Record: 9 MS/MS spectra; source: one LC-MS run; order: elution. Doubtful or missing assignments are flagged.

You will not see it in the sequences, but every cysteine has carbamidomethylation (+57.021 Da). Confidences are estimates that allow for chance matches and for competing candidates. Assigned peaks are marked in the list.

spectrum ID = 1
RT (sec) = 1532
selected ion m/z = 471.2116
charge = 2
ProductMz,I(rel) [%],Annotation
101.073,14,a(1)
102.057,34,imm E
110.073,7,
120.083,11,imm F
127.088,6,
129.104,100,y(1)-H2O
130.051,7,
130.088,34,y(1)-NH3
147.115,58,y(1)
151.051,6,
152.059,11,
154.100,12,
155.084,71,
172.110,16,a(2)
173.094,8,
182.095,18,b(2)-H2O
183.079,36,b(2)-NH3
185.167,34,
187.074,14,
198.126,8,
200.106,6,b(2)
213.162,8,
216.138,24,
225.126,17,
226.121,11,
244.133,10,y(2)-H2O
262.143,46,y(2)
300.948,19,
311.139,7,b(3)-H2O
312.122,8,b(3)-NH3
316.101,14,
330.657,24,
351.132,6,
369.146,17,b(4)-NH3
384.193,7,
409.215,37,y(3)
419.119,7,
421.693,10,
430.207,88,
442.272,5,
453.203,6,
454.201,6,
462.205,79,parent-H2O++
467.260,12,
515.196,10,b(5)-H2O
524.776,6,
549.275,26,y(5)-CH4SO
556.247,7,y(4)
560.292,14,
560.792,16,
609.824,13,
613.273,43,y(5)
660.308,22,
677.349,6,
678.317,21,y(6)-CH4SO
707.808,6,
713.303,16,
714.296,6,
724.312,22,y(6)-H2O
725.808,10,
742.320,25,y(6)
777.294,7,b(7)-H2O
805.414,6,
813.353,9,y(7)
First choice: QAEGM(ox)FDK
Certainty: 0.99
Close rivals: none in contention
Matched intensity: 55%; Neutral mass: 940.409 Da

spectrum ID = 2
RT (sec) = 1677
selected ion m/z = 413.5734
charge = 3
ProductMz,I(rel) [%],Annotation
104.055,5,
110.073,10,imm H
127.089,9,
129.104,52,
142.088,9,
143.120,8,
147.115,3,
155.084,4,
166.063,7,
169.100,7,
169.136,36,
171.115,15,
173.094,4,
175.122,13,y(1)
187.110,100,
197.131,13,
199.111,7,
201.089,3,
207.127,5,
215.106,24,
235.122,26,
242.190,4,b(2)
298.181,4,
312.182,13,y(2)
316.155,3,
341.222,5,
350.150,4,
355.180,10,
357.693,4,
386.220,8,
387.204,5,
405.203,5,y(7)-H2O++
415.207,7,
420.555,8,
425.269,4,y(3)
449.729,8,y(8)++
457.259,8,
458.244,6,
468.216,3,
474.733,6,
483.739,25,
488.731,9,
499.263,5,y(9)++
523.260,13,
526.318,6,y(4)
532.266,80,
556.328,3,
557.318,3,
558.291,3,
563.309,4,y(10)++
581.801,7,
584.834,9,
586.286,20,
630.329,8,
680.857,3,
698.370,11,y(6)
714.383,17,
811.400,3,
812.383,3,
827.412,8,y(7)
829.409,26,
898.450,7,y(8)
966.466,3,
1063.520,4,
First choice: LKVAEGDTIHR
Certainty: 0.90
Close rivals: none in contention
Matched intensity: 13%; Neutral mass: 1237.698 Da
Apparently also in the isolation window: RPGSMGPVAPNR (3+, m/z 413.56): y(3) 386.220, y(4) 457.259, y(5) 556.328, b(6) 586.286

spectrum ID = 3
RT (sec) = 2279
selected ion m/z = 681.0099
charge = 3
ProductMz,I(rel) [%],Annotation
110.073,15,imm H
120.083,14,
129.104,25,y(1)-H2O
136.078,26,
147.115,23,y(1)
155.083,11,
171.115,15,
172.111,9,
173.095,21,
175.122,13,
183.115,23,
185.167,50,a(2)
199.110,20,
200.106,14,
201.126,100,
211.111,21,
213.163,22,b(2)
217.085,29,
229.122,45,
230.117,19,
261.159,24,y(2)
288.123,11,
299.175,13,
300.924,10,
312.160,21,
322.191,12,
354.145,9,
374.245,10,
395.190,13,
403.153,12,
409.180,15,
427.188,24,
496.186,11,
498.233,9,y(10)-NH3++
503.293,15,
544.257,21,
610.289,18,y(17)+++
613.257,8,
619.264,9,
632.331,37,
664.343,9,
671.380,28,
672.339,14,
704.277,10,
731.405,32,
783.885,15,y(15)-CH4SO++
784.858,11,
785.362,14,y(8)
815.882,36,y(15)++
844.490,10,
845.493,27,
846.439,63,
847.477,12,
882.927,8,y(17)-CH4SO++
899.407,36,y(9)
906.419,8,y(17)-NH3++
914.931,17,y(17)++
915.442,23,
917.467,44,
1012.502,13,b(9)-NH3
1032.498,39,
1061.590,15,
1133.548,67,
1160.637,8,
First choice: VLPTPM(ox)M(ox)NIINGGSHADNK
Certainty: 0.90
Close rivals: none in contention
Matched intensity: 24%; Neutral mass: 2040.008 Da

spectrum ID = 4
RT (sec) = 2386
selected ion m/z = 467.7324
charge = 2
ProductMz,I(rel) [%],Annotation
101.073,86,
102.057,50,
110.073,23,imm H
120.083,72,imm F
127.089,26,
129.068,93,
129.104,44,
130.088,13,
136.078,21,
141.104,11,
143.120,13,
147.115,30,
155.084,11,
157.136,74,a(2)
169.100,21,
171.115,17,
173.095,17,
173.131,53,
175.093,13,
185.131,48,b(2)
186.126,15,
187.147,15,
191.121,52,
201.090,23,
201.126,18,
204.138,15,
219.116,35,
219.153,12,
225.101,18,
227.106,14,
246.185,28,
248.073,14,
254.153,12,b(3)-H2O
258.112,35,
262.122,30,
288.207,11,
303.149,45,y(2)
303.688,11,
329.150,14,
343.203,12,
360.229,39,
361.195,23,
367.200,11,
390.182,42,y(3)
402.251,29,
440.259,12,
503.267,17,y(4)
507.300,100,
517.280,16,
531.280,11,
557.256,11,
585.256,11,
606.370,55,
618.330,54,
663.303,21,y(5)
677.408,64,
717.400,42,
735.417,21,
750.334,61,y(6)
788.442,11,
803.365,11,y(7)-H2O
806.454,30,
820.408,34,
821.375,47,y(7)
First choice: IASCISHF
Certainty: 0.99
Close rivals: none in contention
Matched intensity: 24%; Neutral mass: 933.450 Da
Apparently also in the isolation window: GAEAVFNVK (2+, m/z 467.76): b(2) 129.068, y(1) 147.115, y(2) 246.185, b(3) 258.112, b(4) 329.150, y(3) 360.229, y(4) 507.300, y(5) 606.370, y(6) 677.408, y(7) 806.454

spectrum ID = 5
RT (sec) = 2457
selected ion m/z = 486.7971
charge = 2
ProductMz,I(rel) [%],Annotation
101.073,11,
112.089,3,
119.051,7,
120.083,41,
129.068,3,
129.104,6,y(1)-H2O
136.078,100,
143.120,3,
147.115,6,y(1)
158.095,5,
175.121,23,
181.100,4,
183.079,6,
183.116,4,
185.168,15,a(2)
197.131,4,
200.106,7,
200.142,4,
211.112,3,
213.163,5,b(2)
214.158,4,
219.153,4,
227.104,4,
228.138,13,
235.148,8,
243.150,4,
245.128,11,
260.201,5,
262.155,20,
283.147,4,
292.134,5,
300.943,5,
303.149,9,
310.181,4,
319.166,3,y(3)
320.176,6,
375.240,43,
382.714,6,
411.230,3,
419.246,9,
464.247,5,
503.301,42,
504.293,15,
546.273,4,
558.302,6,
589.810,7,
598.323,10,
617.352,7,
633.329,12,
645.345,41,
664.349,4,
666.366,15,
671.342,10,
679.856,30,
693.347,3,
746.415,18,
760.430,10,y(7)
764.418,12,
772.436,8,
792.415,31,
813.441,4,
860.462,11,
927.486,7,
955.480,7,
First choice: LVINTLGDK
Certainty: 0.80
Close rivals: none in contention
Neutral mass: 971.580 Da

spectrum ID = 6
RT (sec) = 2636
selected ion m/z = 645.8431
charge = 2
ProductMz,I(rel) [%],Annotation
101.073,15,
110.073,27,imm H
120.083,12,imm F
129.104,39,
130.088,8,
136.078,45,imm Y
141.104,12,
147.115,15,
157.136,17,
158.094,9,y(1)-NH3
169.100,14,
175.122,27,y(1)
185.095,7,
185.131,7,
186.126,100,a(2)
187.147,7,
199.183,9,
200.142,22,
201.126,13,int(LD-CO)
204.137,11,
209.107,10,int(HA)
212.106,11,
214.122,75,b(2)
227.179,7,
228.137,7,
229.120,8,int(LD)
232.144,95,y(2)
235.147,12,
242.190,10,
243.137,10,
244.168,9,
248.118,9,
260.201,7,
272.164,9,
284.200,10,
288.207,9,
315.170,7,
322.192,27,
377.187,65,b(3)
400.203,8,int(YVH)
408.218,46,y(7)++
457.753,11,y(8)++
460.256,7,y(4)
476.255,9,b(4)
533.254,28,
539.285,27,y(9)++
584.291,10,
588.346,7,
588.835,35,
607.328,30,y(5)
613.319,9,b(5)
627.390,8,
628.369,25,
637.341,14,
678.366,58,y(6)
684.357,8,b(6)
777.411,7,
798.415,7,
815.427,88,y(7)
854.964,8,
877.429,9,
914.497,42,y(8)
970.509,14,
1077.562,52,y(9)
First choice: NVYVHAFLDGR
Certainty: 0.99
Close rivals: none in contention
Matched intensity: 64%; Neutral mass: 1289.672 Da

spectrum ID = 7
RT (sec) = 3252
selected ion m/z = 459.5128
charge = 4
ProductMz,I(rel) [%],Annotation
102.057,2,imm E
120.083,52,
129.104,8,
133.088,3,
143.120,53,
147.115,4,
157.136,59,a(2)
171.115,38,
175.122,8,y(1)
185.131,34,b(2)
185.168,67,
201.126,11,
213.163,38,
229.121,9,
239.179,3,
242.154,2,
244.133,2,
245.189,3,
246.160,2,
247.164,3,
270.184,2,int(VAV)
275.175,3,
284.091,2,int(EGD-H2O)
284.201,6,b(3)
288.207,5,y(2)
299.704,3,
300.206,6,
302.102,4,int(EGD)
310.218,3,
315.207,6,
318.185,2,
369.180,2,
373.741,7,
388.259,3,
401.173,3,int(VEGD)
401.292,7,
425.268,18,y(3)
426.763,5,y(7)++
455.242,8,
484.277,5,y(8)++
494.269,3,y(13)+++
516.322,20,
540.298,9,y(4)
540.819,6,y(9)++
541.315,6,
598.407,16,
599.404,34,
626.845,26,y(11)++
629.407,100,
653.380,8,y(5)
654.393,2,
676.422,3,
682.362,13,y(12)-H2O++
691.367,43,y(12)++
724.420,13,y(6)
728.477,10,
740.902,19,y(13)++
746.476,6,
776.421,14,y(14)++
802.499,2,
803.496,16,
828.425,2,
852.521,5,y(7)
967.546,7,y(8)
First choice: ALVAVEGDIDKAIDHLR
Certainty: 0.99
Close rivals: none in contention
Matched intensity: 36%; Neutral mass: 1834.022 Da

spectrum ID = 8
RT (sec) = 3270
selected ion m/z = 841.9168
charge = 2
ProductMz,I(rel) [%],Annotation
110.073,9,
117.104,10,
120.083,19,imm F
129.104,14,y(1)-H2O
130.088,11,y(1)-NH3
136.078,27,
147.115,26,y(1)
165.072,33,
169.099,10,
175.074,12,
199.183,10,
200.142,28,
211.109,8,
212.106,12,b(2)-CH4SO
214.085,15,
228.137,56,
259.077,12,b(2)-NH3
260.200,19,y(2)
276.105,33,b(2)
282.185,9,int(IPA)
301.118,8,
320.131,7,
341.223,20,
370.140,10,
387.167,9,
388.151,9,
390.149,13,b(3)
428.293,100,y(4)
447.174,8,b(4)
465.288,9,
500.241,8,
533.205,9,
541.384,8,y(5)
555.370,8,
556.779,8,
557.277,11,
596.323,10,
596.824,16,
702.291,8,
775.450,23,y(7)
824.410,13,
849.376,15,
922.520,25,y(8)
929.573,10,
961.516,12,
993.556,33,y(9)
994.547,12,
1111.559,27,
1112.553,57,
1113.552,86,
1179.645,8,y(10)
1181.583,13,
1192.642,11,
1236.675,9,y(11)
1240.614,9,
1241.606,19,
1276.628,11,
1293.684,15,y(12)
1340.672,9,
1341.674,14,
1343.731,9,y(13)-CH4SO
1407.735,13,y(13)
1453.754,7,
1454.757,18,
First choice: M(ox)QNGGWAFSM(ox)IPAIK
Certainty: 0.99
Close rivals: none in contention
Matched intensity: 37%; Neutral mass: 1681.819 Da

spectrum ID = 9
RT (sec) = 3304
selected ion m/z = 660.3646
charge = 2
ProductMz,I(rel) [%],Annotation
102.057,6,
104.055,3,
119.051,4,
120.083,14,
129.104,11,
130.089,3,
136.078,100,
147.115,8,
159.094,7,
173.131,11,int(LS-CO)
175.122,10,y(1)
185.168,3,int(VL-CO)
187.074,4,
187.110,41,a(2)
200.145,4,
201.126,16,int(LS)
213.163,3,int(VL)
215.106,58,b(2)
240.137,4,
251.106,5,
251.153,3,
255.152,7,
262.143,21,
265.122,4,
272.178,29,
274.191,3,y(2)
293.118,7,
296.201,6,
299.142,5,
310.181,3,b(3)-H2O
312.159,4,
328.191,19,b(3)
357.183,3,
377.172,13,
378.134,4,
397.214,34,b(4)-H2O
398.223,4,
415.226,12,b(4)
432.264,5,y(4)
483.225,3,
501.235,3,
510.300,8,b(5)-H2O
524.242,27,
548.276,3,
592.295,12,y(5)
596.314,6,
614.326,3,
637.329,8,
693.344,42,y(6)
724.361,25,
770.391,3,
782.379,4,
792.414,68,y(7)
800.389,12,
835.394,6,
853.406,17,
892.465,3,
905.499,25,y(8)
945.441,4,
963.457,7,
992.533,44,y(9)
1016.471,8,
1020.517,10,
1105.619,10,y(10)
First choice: DVLSIVTCSAVR
Certainty: 0.99
Close rivals: none in contention
Matched intensity: 49%; Neutral mass: 1318.715 Da
Apparently also in the isolation window: EKENIADYYESIFDDK (3+, m/z 660.31): y(1) 147.115, y(2) 262.143, y(3) 377.172, b(4) 501.235, y(4) 524.242, b(5) 614.326, y(5) 637.329, y(6) 724.361, b(7) 800.389, y(7) 853.406, b(8) 963.457, y(8) 1016.471

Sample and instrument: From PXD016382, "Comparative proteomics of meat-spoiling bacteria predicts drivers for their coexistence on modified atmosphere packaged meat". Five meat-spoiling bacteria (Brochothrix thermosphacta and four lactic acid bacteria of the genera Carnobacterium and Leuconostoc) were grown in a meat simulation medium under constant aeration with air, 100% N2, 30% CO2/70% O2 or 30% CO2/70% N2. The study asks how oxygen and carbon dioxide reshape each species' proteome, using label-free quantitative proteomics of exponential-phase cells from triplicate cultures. Sample conditions: material: bacterial cells; medium: meat simulation medium; time: exponential growth phase. The digesting enzyme was trypsin. The mass spectrometer used was Q Exactive HF-X, with HCD as the fragmentation method.